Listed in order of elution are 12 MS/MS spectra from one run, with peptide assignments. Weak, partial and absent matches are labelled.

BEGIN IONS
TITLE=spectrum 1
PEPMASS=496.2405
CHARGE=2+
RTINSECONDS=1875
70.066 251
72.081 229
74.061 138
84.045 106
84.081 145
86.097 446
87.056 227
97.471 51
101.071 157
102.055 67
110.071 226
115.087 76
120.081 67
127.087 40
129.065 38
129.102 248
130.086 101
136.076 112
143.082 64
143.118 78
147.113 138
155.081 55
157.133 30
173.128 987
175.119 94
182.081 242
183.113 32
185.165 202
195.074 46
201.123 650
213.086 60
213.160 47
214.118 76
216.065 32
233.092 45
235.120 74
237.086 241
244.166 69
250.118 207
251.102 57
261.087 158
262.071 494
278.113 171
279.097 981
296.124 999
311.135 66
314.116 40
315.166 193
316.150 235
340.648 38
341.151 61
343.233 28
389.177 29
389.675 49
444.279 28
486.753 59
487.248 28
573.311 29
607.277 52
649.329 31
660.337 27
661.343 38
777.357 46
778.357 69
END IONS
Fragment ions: -
Best hit: no confident match
Precursor neutral mass: 990.466 Da

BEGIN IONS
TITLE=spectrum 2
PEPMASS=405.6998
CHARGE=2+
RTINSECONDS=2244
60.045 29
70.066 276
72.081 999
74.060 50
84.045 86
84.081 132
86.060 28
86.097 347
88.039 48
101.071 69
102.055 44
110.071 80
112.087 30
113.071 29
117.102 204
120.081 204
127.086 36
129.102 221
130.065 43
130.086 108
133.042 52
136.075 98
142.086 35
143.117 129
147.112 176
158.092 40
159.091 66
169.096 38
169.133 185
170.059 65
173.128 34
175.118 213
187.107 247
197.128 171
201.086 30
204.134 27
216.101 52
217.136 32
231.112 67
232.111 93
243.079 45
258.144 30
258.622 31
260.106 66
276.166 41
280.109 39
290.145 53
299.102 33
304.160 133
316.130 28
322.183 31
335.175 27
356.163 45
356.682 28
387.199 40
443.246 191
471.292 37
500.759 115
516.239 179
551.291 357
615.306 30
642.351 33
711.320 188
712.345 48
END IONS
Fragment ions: -
Best hit: no peptide assigned
Precursor neutral mass: 809.385 Da

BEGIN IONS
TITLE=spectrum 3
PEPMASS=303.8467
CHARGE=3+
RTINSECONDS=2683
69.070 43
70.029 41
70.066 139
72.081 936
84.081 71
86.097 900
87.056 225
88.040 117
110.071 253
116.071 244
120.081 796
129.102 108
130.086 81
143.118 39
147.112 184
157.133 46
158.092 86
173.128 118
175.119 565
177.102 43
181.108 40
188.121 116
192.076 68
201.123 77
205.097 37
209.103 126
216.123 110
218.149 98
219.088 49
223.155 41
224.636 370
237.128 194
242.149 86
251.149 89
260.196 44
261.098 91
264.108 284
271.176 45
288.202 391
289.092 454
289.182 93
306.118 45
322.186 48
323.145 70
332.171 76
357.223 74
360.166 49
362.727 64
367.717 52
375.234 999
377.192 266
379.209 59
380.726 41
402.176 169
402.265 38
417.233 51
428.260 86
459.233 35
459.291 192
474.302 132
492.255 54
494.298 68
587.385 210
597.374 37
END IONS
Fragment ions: [(175.119, "y1"), (288.202, "y2"), (375.234, "y3"), (188.121, "y3 2+"), (474.302, "y4"), (587.385, "y5"), (362.727, "y6 2+"), (323.145, "b3"), (271.176, "y2-NH3"), (357.223, "y3-H2O"), (306.118, "b3-NH3"), (87.056, "a1"), (158.092, "a2"), (173.128, "internal SL-CO"), (181.108, "internal AH-CO"), (201.123, "internal SL"), (209.103, "internal AH"), (223.155, "internal HL-CO"), (251.149, "internal HL"), (322.186, "internal AHL"), (72.081, "Imm-V"), (86.097, "Imm-L/I"), (110.071, "Imm-H")]
Best hit: NAHLVSLR
Match confidence: 99%
Error: -1.0 ppm
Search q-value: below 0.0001
Precursor neutral mass: 908.518 Da

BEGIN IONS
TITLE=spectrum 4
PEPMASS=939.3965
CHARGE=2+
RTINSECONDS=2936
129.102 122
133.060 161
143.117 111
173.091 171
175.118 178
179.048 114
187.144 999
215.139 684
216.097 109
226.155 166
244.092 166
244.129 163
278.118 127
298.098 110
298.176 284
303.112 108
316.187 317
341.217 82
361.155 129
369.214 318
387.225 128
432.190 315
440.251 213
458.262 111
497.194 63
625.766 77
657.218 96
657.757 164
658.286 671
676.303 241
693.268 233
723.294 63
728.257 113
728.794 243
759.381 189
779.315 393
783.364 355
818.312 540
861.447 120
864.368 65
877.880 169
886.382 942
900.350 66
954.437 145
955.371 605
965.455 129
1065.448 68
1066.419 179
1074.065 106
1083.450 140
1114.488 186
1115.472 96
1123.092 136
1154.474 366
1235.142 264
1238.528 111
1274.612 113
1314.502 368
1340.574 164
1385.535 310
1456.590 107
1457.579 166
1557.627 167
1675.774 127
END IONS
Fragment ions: -
Best hit: no confident match
Precursor neutral mass: 1876.778 Da

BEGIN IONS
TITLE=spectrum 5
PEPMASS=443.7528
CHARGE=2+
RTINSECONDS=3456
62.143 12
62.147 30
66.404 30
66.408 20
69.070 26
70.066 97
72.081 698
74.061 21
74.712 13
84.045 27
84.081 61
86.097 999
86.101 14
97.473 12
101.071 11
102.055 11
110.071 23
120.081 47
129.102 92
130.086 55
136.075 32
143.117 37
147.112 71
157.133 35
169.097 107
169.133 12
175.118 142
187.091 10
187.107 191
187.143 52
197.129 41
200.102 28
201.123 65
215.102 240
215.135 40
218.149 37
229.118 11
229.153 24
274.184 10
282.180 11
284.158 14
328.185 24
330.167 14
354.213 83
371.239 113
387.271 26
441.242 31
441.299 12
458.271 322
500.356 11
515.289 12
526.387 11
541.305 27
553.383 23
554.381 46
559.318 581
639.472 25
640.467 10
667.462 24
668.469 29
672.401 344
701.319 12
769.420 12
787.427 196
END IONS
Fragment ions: [(175.118, "y1"), (458.271, "y4"), (559.318, "y5"), (672.401, "y6"), (215.102, "b2"), (328.185, "b3"), (441.242, "y4-NH3"), (541.305, "y5-H2O"), (187.107, "a2"), (169.133, "internal PV-CO"), (197.129, "internal PV"), (284.158, "internal PVS"), (70.066, "Imm-P"), (72.081, "Imm-V"), (74.061, "Imm-T"), (86.097, "Imm-L/I")]
Best hit: DVLTPVSR
Match confidence: 45%
Other contenders: DVIVNQAK, 10%
Another sequence also explains some of the peaks.
Precursor neutral mass: 885.491 Da

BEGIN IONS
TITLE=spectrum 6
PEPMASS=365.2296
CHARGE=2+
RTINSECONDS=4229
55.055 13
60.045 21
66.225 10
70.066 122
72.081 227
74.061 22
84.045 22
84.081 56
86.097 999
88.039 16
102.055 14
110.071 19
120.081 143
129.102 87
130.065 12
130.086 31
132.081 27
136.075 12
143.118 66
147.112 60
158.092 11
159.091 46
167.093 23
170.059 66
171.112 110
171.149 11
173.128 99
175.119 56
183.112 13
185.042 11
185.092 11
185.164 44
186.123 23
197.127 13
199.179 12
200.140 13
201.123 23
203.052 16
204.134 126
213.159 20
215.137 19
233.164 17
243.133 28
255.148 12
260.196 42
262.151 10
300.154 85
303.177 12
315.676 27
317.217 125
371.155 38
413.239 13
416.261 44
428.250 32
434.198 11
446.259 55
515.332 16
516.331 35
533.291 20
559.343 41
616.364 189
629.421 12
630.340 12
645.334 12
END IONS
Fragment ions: [(147.112, "y1"), (204.134, "y2"), (317.217, "y3"), (446.259, "y4"), (559.343, "y5"), (616.364, "y6"), (171.112, "b2"), (413.239, "b4"), (129.102, "y1-H2O"), (130.086, "y1-NH3"), (186.123, "y2-H2O"), (428.250, "y4-H2O"), (143.118, "a2"), (215.137, "internal LE-CO"), (243.133, "internal LE"), (300.154, "internal GLE"), (84.045, "Imm-E-H2O"), (84.081, "Imm-K-NH3"), (86.097, "Imm-L/I"), (102.055, "Imm-E")]
Best hit: LGLELGK
Match confidence: 95%
Error: +1.9 ppm
Precursor neutral mass: 728.445 Da

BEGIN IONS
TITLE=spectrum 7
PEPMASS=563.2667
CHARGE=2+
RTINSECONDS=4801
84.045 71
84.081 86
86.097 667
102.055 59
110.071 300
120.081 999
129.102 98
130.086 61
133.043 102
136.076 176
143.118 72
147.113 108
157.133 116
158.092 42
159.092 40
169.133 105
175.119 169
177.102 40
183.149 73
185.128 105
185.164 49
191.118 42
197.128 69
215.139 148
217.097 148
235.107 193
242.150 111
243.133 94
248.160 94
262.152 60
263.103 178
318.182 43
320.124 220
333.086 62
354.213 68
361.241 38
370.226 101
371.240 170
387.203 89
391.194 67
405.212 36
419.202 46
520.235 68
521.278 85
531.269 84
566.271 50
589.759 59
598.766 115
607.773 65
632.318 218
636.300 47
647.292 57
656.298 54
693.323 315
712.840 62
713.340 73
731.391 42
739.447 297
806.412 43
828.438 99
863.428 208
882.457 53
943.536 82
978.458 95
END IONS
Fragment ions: [(147.113, "y1"), (806.412, "y6"), (863.428, "y7"), (978.458, "y8"), (263.103, "b2"), (320.124, "b3"), (129.102, "y1-H2O"), (130.086, "y1-NH3"), (235.107, "a2"), (84.045, "Imm-E-H2O"), (84.081, "Imm-K-NH3"), (102.055, "Imm-E"), (120.081, "Imm-F"), (159.092, "Imm-W")]
Best hit: FDGESKEWK
Match confidence: 40%
Precursor neutral mass: 1124.519 Da

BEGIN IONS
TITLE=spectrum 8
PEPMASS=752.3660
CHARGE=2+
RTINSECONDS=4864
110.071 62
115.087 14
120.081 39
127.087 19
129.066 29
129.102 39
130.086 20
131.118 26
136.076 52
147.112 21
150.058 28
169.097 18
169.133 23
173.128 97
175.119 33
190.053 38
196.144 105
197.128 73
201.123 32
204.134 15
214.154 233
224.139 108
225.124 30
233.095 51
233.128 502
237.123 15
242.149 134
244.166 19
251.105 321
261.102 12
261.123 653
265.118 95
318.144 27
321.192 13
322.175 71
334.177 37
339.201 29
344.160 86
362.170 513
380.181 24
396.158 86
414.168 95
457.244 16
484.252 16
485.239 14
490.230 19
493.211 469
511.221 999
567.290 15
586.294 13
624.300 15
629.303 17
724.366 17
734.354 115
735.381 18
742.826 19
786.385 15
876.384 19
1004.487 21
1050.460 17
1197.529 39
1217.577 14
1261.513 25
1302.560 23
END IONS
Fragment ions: -
Best hit: none found
Precursor neutral mass: 1502.717 Da

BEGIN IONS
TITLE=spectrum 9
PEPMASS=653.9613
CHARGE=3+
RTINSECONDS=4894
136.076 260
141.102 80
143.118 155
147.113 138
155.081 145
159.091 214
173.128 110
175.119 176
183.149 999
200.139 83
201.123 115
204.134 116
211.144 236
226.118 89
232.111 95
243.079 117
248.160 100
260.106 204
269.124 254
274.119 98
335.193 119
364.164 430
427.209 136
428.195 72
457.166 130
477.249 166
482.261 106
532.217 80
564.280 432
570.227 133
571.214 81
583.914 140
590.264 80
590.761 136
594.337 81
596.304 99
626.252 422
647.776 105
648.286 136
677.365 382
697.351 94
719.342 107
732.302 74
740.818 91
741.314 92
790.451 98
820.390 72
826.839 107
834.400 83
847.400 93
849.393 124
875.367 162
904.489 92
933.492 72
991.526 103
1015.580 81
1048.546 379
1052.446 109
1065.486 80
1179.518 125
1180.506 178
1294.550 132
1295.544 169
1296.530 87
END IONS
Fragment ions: -
Best hit: unassigned
Precursor neutral mass: 1958.862 Da

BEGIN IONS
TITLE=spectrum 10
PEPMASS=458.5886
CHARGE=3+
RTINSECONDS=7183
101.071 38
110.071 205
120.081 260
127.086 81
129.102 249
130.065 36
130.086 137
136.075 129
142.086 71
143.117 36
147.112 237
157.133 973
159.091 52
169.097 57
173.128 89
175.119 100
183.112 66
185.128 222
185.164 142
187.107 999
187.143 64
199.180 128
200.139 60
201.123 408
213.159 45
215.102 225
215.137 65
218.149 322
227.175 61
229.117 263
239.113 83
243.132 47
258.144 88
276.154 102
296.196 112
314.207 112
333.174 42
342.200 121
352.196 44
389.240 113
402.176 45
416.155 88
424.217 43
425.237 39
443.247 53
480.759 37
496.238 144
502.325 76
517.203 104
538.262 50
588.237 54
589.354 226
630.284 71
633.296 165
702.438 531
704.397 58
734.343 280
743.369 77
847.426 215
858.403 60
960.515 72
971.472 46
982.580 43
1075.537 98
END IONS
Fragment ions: [(147.112, "y1"), (276.154, "y2"), (389.240, "y3"), (734.343, "y6"), (847.426, "y7"), (424.217, "y7 2+"), (960.515, "y8"), (480.759, "y8 2+"), (129.102, "y1-H2O"), (130.086, "y1-NH3"), (258.144, "y2-H2O"), (130.065, "y2-NH3 2+")]
Best hit: SNLVLLESEIEK
Match confidence: 70%
Precursor neutral mass: 1372.744 Da

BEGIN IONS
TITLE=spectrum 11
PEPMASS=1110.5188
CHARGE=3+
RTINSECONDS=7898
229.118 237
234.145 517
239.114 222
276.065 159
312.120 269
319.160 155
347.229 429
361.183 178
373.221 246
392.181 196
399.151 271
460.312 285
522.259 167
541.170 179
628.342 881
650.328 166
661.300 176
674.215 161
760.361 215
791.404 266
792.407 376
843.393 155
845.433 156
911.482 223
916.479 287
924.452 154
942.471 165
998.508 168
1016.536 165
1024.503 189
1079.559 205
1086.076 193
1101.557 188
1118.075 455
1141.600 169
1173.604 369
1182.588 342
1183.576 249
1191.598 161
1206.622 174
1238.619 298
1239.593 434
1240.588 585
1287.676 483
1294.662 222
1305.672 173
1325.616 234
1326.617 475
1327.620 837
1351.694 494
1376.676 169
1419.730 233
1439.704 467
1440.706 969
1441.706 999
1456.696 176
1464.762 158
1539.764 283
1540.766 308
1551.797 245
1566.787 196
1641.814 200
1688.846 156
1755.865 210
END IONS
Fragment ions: -
Best hit: no confident match
Precursor neutral mass: 3328.535 Da

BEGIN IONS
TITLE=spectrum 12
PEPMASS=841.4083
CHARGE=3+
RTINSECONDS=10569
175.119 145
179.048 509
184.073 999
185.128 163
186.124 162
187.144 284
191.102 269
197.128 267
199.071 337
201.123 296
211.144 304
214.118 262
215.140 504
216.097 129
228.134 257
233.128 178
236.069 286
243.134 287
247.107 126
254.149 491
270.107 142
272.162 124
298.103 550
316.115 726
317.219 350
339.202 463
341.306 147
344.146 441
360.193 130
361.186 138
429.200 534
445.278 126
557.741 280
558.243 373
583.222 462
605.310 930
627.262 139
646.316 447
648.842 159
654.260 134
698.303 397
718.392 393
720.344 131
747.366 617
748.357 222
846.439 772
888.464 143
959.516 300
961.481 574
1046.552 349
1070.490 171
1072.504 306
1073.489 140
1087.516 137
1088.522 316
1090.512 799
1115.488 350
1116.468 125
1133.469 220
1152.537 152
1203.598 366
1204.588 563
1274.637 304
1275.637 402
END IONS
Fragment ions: -
Best hit: unknown
Precursor neutral mass: 2521.203 Da

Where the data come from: The sample was obtained from Mus musculus. Experimental condition: genotype: wild type. Digest: trypsin. The mass spectrometer used was Q Exactive Plus, with HCD as the fragmentation method.